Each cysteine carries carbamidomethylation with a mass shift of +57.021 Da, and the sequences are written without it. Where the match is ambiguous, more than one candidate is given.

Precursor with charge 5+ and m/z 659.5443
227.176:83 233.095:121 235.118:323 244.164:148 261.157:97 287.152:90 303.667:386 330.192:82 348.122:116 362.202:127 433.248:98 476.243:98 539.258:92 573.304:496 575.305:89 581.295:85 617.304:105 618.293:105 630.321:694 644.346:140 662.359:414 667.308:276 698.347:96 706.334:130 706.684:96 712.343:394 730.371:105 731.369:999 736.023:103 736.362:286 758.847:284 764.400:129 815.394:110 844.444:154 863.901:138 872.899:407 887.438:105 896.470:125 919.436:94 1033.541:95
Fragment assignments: [(261.157, "y3 +GGK"), (362.202, "y4 +T"), (476.243, "y5 +N"), (573.304, "y6 +P"), (287.152, "y6 2+"), (630.321, "y7 +G"), (731.369, "y8 +T"), (844.444, "y9 +I"), (235.118, "b2 +HP"), (662.359, "b6"), (330.192, "b3-H2O"), (644.346, "b6-H2O"), (227.176, "internal-LL")]
Putative peptide: HPLLSNPIANDLHFEHDTTAILITGPNTGGK (highly likely)
Modified residues: none | Molecular formula: C146H229N41O46 | Precursor error: +0.3 ppm | Bonds covered: 9 of 30 | Source protein: Endonuclease MutS2 (mutS2, Q8DSD1) | Residues: 304-334 | Protein's organism: Streptococcus mutans | Observed mass: 3292.685 Da | Stretches of unproven order: H1-P2, L3-N6, P7-L22, G29-K31

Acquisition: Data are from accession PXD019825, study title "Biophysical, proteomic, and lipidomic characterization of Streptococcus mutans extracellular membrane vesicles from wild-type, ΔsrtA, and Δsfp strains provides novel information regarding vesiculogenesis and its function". The biological material was derived from Streptococcus mutans serotype C. Recorded for this sample: material: cytoplasmic membrane; medium: Terleckyj defined medium; genotype: wild type. Enzymatic digestion was performed using trypsin. Note that the instrument was Q Exactive HF.